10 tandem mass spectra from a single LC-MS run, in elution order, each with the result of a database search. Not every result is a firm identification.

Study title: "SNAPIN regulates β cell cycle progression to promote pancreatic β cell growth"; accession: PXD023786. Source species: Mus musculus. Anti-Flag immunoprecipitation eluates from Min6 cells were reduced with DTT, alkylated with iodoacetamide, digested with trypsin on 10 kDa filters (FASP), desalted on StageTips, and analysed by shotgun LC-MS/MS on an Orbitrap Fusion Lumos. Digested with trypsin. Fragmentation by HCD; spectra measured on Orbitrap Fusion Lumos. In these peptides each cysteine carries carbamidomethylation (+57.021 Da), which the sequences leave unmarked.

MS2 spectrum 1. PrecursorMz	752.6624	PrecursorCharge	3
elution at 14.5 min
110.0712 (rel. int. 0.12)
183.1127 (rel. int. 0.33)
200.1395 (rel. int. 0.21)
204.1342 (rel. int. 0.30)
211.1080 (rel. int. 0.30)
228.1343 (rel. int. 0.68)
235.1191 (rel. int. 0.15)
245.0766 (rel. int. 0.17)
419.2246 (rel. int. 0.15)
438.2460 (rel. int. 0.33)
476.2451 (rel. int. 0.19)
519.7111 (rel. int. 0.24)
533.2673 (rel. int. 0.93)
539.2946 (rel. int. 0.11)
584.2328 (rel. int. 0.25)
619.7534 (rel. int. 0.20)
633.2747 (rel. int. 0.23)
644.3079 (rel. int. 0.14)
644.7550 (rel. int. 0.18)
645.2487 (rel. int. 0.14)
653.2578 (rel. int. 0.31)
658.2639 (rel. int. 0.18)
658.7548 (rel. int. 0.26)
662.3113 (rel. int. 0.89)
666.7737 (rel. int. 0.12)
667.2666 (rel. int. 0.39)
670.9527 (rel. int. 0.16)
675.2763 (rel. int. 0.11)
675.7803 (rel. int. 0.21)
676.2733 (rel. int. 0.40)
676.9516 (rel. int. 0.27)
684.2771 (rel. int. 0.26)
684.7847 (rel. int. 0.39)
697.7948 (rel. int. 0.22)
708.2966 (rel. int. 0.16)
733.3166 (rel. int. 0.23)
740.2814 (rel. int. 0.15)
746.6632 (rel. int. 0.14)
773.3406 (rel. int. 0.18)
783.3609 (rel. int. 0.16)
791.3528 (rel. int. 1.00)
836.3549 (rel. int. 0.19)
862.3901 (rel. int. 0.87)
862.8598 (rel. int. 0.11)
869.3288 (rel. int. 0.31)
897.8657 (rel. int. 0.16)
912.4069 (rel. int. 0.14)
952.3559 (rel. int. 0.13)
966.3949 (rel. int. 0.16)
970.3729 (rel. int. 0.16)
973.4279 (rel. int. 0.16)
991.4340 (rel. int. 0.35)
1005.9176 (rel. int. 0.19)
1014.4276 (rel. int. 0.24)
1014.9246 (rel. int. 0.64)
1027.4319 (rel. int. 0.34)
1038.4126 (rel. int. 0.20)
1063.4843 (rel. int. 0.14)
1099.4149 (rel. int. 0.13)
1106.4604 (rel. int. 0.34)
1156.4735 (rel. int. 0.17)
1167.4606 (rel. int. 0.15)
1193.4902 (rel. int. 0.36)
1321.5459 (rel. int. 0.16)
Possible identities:
1) LNPHKDN[+0.9840]DGASDEAEEGGSQGK	90%
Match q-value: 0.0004
Fragment assignments:
791.35 → y8
533.27 → y6
662.31 → y7
862.39 → y9
228.13 → b2
1014.92 → y20^2
1193.49 → y12
991.43 → y10
1106.46 → y11
204.13 → y2
211.11 → b2-NH3
676.95 → y20^3
633.27 → b12^2
733.32 → b14^2
697.79 → b13^2
200.14 → a2
1005.92 → y20-H2O^2
476.25 → y5
773.34 → y8-H2O
245.08 → internal DE
897.87 → y18^2
708.30 → internal PHKDN[+0.9840]D
1321.55 → y14
973.43 → y10-H2O
966.39 → y19^2
235.12 → internal PH
419.22 → y4
1063.48 → b10
746.66 → precursor-H2O^3
110.07 → immonium H

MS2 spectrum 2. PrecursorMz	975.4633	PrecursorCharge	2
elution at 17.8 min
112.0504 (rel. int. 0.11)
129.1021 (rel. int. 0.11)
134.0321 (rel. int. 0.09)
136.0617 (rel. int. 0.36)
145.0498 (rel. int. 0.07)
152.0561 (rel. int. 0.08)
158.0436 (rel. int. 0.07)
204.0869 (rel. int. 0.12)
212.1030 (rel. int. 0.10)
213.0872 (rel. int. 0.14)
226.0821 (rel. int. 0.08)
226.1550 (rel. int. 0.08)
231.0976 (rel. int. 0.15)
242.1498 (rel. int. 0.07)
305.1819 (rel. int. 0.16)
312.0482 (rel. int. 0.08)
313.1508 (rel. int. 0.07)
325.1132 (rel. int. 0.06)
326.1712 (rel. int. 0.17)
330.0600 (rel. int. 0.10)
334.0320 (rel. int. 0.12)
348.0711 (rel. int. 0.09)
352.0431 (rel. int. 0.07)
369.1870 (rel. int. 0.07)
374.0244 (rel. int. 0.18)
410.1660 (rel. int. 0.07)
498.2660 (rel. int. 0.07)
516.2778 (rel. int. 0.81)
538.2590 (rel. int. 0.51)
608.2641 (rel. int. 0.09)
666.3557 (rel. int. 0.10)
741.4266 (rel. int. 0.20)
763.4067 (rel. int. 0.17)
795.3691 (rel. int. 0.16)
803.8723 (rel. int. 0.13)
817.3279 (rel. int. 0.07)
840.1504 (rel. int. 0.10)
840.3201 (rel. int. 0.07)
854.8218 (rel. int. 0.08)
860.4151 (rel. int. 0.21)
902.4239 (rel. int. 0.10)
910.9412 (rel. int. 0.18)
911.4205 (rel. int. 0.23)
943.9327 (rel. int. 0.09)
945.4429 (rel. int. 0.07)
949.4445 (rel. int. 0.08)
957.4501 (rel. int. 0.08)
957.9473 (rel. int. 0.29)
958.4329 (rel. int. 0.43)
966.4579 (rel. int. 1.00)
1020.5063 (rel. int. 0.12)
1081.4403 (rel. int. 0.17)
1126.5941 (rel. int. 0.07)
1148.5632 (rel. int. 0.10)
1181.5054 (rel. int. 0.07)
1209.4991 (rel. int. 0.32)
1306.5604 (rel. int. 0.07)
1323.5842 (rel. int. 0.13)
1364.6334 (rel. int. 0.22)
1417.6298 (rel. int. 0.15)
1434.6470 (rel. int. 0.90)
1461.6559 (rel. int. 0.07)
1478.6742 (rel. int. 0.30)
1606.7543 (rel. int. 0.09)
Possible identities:
1) ETLQNSEQEQPKPNTGK + a sodium ion in place of a proton (+21.982 Da) (site open)	90%
Fragment assignments:
966.46 → precursor-H2O^2
1434.65 → b12
516.28 → y5
1209.50 → b10
1478.67 → y13
1364.63 → y12
860.42 → y15^2
741.43 → y7
910.94 → y16^2
1081.44 → b9
326.17 → b3-H2O
795.37 → y14-NH3^2
305.18 → y3
231.10 → b2
1417.63 → b12-NH3
213.09 → b2-H2O
803.87 → y14^2
1020.51 → y9
129.10 → y1-H2O
1148.56 → y10
212.10 → internal PN
1606.75 → y14
226.16 → internal PK
1181.51 → a10
498.27 → y5-H2O
313.15 → internal PNT
1461.66 → y13-NH3
1306.56 → b11
242.15 → internal LQ

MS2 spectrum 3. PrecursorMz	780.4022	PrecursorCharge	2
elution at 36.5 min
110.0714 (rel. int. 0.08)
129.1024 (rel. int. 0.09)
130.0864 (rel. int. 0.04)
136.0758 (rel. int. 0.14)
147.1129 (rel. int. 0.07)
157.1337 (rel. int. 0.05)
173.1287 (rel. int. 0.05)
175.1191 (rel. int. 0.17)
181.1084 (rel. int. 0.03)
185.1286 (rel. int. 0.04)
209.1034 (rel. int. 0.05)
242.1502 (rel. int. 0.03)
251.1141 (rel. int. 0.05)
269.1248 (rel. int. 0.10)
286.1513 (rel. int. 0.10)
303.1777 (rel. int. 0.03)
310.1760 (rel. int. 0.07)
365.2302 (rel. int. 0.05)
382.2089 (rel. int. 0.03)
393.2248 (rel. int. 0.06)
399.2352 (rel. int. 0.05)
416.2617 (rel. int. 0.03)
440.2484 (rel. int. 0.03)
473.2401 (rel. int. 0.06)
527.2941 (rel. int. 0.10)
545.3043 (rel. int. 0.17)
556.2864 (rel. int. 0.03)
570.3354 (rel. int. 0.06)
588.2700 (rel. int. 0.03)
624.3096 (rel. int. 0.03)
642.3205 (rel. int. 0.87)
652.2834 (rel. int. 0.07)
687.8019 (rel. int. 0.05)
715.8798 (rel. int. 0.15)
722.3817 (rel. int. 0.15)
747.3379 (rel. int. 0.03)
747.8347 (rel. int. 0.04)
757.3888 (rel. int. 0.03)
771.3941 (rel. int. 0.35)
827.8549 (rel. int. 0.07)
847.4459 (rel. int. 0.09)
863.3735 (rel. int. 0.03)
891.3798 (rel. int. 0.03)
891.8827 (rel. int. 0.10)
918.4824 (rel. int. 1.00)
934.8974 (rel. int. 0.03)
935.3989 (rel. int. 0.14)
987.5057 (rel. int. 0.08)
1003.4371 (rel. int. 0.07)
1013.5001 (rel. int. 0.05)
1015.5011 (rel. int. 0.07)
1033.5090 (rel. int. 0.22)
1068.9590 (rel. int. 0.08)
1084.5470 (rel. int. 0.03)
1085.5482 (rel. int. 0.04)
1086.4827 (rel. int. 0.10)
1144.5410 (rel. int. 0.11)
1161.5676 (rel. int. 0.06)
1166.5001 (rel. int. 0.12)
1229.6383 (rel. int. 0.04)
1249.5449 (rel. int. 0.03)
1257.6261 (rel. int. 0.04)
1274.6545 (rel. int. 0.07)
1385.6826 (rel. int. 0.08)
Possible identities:
1) ERIQN[+0.9840]AGGSVMIQR	99%
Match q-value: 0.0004
Fragment assignments:
918.48 → y9
642.32 → b5
771.39 → precursor-H2O^2
1033.51 → y10
175.12 → y1
715.88 → y13^2
1144.54 → b11
286.15 → b2
527.29 → b4
269.12 → b2-NH3
847.45 → y8
1385.68 → b13
1015.50 → y10-H2O
1274.65 → y12
1161.57 → y11
399.24 → b3
1013.50 → b10
1257.63 → b12
1229.64 → a12
624.31 → b5-H2O
242.15 → internal IQ
382.21 → b3-NH3
416.26 → y3
303.18 → y2

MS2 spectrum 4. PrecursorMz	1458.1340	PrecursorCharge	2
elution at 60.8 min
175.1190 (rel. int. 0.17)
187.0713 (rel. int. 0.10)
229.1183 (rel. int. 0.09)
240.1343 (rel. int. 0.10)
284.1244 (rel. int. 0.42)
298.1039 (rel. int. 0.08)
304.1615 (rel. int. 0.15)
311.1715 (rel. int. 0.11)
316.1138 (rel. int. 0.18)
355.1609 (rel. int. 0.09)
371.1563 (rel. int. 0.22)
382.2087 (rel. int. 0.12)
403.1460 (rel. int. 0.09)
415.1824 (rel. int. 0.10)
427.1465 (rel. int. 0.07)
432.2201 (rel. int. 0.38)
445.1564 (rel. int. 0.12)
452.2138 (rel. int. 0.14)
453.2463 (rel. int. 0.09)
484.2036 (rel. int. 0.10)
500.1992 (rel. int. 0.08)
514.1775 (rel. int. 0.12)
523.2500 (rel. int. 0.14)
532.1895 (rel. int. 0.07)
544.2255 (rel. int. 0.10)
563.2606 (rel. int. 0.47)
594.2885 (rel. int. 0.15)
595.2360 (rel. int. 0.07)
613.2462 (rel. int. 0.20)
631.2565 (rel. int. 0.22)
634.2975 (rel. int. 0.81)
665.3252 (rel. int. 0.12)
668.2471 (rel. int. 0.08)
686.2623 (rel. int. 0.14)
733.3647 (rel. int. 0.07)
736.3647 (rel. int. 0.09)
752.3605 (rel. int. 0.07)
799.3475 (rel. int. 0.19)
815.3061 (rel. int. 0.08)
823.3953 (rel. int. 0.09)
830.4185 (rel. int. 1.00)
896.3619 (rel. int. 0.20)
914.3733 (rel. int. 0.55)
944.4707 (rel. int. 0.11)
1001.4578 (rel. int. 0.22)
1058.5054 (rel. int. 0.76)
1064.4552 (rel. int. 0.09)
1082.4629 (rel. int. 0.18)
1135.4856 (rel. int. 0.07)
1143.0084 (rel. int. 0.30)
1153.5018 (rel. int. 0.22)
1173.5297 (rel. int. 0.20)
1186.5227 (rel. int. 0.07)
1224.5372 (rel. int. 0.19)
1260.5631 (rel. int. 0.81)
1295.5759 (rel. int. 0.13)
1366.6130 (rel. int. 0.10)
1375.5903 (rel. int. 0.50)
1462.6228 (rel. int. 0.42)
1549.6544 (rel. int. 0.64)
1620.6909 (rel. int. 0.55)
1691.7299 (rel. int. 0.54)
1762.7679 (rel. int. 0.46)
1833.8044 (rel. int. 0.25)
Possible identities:
1) VEGEESPADPAAAAASSN[+0.9840]SDGGNPVAMQER	99%
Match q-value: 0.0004
Fragment assignments:
830.42 → y7
634.30 → y5
1260.56 → y12
1058.51 → y10
1549.65 → y15
1620.69 → y16
914.37 → b9
1691.73 → y17
1375.59 → y13
563.26 → y4
1762.77 → y18
1462.62 → y14
284.12 → internal PAD
432.22 → y3
1143.01 → y24^2
1833.80 → y19
1153.50 → b12
631.26 → b6
1001.46 → y21^2
371.16 → internal SPAD
896.36 → b9-H2O
1173.53 → y11
613.25 → b6-H2O
1224.54 → b13
799.35 → b8
316.11 → internal EGE
1082.46 → b11
175.12 → y1
304.16 → y2
452.21 → internal PADPA
523.25 → internal PADPAA
1295.58 → b14
382.21 → internal NPVA
445.16 → internal EGEE
311.17 → internal NPV
944.47 → y8
1366.61 → b15
415.18 → b4
240.13 → internal PAA
544.23 → b5
187.07 → internal EG
453.25 → internal PAAAAA
403.15 → internal GEES
1064.46 → b11-H2O
229.12 → b2
355.16 → internal ADPA
298.10 → internal EGE-H2O
733.36 → y6
1186.52 → y25^2
1135.49 → b12-H2O

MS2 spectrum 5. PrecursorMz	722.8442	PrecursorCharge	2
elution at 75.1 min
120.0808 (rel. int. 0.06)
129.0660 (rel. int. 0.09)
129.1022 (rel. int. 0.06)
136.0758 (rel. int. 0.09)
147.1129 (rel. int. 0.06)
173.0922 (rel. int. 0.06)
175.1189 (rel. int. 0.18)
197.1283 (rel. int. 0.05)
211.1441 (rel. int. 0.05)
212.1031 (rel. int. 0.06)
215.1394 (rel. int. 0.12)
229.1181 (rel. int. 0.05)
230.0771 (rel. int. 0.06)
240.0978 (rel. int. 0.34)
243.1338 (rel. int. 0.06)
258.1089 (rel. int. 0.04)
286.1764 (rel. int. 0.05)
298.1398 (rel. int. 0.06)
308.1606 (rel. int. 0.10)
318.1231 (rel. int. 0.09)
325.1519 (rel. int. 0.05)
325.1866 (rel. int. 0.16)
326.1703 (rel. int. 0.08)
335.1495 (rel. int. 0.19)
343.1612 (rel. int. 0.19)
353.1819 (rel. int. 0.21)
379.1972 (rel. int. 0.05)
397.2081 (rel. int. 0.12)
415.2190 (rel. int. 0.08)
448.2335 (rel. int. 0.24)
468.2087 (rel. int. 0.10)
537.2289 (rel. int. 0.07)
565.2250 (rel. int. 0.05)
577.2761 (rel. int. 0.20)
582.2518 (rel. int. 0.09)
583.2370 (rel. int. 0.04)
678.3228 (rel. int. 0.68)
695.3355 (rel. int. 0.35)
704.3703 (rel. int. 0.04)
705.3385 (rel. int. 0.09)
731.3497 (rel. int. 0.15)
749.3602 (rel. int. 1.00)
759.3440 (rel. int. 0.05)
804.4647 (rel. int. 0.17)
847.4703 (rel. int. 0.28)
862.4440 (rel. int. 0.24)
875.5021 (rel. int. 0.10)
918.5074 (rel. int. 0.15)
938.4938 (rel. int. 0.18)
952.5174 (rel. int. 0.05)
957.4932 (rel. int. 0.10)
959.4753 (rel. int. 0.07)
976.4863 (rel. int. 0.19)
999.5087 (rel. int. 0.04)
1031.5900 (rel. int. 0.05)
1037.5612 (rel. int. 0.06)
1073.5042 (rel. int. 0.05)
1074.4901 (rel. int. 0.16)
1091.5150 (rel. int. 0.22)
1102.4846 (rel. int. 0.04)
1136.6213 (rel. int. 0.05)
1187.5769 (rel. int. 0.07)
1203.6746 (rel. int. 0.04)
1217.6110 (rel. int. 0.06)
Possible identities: no peptide assigned

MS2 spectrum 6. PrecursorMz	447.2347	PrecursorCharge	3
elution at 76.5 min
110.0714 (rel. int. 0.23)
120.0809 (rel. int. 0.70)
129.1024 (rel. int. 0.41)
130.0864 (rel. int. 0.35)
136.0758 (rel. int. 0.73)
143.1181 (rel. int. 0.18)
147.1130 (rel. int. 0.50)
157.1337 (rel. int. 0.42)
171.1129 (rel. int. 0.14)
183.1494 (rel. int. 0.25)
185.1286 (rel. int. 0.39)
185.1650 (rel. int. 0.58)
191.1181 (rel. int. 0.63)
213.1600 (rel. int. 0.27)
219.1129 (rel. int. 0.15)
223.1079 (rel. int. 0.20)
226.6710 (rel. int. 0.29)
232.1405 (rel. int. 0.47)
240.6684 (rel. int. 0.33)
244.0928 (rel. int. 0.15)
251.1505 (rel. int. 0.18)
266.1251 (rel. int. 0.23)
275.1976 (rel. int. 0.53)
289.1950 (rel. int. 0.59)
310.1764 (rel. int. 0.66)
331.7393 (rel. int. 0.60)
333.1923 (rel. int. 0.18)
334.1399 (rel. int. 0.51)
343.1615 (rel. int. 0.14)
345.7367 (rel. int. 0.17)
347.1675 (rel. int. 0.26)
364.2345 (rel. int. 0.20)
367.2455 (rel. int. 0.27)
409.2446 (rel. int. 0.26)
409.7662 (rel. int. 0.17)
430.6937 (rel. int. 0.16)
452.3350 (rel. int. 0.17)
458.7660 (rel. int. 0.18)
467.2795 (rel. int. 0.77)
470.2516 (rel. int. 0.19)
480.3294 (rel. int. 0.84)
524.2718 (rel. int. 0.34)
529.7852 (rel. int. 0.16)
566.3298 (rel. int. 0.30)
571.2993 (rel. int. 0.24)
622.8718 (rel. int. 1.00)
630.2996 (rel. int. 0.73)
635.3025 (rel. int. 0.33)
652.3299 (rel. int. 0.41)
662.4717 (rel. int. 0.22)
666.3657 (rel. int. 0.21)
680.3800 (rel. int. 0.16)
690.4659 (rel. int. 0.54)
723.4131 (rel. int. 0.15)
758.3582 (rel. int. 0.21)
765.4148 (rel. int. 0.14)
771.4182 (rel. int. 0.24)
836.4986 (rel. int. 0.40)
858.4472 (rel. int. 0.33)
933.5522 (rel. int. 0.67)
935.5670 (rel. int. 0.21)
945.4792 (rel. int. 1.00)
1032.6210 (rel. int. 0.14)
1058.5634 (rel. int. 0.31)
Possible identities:
1) AFLLHQPWN[+0.9840]GR	70%
2) something unlisted	30%
Fragment assignments:
630.30 → y5
120.08 → immonium F
191.12 → a2
232.14 → y2
347.17 → y3
110.07 → immonium H
758.36 → y6
219.11 → b2

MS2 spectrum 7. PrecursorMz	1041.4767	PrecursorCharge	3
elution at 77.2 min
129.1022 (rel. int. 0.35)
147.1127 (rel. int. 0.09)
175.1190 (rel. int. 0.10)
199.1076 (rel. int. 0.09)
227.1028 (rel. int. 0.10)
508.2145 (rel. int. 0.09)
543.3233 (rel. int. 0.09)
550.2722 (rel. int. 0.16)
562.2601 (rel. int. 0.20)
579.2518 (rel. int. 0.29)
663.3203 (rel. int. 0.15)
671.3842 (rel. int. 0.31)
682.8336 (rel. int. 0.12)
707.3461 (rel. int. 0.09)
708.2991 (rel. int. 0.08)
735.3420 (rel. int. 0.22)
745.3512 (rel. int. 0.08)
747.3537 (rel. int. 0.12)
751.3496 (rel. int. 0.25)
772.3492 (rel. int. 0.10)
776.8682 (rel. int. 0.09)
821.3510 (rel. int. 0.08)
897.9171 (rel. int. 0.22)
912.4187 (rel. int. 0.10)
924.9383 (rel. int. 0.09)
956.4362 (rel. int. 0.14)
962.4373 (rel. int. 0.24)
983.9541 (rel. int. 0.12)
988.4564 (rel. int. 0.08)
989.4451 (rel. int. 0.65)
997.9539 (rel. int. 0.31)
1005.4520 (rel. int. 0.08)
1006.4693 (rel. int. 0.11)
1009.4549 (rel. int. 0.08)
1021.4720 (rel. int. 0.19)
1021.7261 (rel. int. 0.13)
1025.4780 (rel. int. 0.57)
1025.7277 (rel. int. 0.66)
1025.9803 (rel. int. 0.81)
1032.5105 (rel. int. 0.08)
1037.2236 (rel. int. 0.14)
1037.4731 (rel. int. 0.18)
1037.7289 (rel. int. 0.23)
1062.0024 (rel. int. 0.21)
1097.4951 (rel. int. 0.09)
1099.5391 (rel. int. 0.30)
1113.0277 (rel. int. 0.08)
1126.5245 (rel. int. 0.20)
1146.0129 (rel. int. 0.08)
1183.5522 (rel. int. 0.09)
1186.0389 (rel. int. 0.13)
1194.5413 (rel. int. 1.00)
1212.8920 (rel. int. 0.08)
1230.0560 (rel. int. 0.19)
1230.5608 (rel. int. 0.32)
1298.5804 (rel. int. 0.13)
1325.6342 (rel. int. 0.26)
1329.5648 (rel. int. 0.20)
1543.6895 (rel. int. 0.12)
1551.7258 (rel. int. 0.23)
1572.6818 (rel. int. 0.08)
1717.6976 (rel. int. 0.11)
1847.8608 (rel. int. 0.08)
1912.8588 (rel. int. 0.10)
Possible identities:
1) GVPGSEHAPPPSSWYPEPEPSEDQPSALR with a sodium ion in place of a proton (+21.982 Da) (unlocalised)	40%
2) something unlisted	60%
Fragment assignments:
1194.54 → y21^2
989.45 → y27^3
129.10 → a2
1230.56 → y22^2 isotope
671.38 → y6
1099.54 → y10
579.25 → internal PGSEHA
1325.63 → y12
735.34 → b8
1230.06 → y22^2
550.27 → y10^2
663.32 → y12^2
1298.58 → y23^2
1186.04 → y21-NH3^2
175.12 → y1
707.35 → a8
508.21 → internal PGSEH
543.32 → y5
1097.50 → y19^2
1005.45 → y17^2
1146.01 → y20^2

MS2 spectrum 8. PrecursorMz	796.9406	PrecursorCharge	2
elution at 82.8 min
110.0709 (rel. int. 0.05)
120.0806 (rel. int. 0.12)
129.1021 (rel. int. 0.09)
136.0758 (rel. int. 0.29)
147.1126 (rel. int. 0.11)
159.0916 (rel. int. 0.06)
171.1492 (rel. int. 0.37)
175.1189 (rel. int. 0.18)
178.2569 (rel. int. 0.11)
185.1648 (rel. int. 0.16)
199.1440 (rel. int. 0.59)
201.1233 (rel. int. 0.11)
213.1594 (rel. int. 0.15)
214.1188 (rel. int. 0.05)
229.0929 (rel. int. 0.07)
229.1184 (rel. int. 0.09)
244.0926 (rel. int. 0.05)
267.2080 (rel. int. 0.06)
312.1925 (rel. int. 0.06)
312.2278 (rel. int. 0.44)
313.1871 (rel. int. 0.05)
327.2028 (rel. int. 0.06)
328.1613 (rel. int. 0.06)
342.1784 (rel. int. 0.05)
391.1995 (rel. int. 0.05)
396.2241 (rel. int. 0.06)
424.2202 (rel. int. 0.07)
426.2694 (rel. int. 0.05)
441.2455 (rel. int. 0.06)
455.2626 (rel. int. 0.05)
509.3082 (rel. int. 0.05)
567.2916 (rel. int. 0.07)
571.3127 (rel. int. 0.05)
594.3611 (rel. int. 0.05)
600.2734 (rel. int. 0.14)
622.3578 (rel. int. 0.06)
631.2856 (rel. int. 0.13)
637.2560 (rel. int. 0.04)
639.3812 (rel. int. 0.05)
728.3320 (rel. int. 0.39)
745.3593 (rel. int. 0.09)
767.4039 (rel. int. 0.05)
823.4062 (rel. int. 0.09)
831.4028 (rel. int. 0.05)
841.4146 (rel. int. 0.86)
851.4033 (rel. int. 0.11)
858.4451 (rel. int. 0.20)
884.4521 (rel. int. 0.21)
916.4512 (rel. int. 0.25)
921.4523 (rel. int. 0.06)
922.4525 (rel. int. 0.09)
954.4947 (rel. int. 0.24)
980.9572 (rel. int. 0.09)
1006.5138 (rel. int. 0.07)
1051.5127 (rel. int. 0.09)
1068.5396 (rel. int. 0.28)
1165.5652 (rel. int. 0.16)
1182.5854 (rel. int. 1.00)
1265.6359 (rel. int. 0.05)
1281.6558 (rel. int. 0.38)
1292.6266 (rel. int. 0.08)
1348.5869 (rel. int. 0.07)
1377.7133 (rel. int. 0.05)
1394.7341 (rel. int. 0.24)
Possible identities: no peptide assigned

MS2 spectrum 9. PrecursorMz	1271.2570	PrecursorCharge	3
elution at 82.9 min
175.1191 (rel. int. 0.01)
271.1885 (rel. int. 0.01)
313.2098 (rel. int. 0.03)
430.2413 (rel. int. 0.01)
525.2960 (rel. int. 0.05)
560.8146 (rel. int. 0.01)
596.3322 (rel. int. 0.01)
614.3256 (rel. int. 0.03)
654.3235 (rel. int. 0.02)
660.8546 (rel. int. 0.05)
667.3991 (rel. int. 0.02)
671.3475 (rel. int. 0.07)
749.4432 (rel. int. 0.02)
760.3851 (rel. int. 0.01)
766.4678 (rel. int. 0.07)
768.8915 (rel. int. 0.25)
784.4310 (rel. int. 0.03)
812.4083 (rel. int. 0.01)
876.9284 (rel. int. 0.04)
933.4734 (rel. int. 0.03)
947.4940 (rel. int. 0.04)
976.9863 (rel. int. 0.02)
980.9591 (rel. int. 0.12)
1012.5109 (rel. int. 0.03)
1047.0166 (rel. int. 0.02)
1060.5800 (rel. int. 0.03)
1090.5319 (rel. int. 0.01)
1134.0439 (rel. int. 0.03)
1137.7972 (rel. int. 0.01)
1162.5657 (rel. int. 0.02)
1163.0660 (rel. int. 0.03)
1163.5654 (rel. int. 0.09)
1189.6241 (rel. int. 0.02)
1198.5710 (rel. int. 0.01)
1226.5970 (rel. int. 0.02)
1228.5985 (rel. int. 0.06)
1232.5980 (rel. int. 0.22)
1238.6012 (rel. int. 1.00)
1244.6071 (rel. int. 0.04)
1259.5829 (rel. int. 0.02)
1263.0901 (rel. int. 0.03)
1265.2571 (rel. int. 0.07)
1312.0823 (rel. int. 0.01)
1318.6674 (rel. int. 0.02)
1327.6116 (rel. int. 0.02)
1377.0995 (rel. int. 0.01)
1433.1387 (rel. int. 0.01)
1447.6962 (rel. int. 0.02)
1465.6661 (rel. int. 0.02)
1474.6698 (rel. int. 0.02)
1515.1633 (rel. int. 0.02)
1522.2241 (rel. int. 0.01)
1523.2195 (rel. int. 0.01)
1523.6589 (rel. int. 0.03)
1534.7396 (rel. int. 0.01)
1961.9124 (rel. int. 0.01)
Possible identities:
1) RRPGTVVPGEAAETDSELSAS[+79.9663]SSEEELYLGPSGPTR	80%
2) RRPGTVVPGEAAETDSELSASS[+79.9663]SEEELYLGPSGPTR	15%
Fragment assignments for the first candidate:
1238.60 → precursor-H3PO4^3
768.89 → b15^2
766.47 → b7
671.35 → y7
1265.26 → precursor-H2O^3
660.85 → b13^2
525.30 → b10^2
876.93 → b17^2
947.49 → y9
933.47 → b18^2
313.21 → b2
1060.58 → y10
1012.51 → b20^2
784.43 → y8
1523.66 → y29^2
614.33 → y6
1134.04 → b23-H3PO4^2
1263.09 → b25-H3PO4^2
749.44 → b7-NH3
1047.02 → b21-H3PO4^2
976.99 → b19^2
1327.61 → b26-H3PO4^2
1447.70 → y13
1189.62 → y11
1474.67 → y29-H3PO4^2
654.32 → y7-NH3
667.40 → b6
1318.67 → y12
1198.57 → b24-H3PO4^2
1090.53 → b22-H3PO4^2
560.81 → b11^2
1522.22 → b29-H3PO4^2
430.24 → y4
812.41 → b16^2
175.12 → y1
760.39 → b15-NH3^2
1312.08 → b25^2
1433.14 → b27^2
596.33 → b12^2
1534.74 → y14

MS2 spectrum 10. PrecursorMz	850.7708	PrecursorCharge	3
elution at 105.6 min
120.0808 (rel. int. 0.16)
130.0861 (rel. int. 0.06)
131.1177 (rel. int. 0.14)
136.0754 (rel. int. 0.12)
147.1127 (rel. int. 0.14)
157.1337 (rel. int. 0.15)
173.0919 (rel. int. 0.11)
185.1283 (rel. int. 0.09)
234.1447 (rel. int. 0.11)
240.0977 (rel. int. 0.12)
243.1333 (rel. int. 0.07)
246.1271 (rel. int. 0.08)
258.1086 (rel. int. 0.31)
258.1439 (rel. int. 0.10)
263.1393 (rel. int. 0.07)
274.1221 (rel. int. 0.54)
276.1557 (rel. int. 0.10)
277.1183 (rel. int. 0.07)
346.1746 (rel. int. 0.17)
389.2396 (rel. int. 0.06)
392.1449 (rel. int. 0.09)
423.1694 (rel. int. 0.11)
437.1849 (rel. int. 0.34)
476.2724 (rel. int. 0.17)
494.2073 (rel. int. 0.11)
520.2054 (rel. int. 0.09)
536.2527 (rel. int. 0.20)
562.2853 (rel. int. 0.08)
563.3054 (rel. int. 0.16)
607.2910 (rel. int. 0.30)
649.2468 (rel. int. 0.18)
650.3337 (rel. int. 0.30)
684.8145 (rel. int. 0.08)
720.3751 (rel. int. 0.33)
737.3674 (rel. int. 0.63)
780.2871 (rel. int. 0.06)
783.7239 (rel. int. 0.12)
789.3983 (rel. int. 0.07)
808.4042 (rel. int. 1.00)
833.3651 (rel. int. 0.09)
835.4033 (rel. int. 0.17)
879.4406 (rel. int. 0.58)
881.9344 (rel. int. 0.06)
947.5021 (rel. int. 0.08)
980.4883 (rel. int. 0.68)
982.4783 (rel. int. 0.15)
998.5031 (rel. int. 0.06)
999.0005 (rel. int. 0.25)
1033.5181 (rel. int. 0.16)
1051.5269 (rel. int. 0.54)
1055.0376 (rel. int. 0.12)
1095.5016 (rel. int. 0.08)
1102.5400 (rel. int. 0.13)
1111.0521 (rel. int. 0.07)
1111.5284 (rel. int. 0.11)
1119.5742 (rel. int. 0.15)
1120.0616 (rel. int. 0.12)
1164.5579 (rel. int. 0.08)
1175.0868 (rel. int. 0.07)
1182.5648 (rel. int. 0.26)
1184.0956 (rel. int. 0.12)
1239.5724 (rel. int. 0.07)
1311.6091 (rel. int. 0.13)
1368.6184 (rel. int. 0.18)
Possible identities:
1) ALQELTQNQVVLLDTLEQEISK with a calcium ion in place of two protons (+37.947 Da); the site is not settled	40%
2) something unlisted	60%
Fragment assignments:
607.29 → y10^2
476.27 → y4
157.13 → a2
1119.57 → y19^2
147.11 → y1
1055.04 → y18^2
234.14 → y2
185.13 → b2
947.50 → y8
1175.09 → y20-NH3^2
789.40 → y20^3
1111.05 → y19-NH3^2
998.50 → y17^2
130.09 → y1-NH3